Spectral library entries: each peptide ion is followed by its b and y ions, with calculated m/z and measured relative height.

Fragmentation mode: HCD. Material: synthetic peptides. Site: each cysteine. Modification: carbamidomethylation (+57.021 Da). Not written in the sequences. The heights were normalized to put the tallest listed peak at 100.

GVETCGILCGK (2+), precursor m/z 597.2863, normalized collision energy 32
- 147.113;7 <y1>
- 157.097;80 <b2>
- 204.134;39 <y2>
- 286.140;19 <b3>
- 364.165;95 <y3>
- 387.187;9 <b4>
- 404.196;23 <y7++>
- 454.720;8 <y8++>
- 477.249;99 <y4>
- 547.218;2 <b5>
- 590.333;14 <y5>
- 647.354;96 <y6>
- 717.324;1 <b7>
- 807.385;74 <y7>
- 908.433;100 <y8>
- 1037.475;59 <y9>

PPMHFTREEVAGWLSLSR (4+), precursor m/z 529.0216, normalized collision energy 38
- 175.119;15 <y1>
- 195.113;1 <b2>
- 262.151;18 <y2>
- 326.153;2 <b3>
- 375.235;20 <y3>
- 375.843;1 <b9+++>
- 445.248;3 <y8++>
- 462.267;100 <y4>
- 463.212;3 <b4>
- 498.740;2 <b8++>
- 563.261;27 <b9++>
- 575.351;26 <y5>
- 612.795;11 <b10++>
- 648.314;13 <b11++>
- 676.824;29 <b12++>
- 761.430;1 <y6>
- 769.864;5 <b13++>
- 818.452;2 <y7>
- 1125.515;2 <b9>
- 1224.583;1 <b10>
- 1352.642;9 <b12>

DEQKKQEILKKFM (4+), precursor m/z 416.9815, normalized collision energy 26
- 150.058;30 <y1>
- 245.077;40 <b2>
- 277.162;5 <y4++>
- 297.127;12 <y2>
- 333.704;10 <y5++>
- 346.200;4 <y8+++>
- 373.135;6 <b3>
- 388.898;15 <y9+++>
- 390.246;32 <y6++>
- 425.222;25 <y3>
- 431.597;22 <y10+++>
- 443.717;27 <b7++>
- 454.767;11 <y7++>
- 456.933;37 <b11+++>
- 474.283;100 <y11+++>
- 505.956;93 <b12+++>
- 517.297;64 <y12+++>
- 518.797;31 <y8++>
- 553.317;45 <y4>
- 582.844;18 <y9++>
- 629.325;6 <b5>
- 666.401;22 <y5>
- 684.896;9 <b11++>
- 710.921;5 <y11++>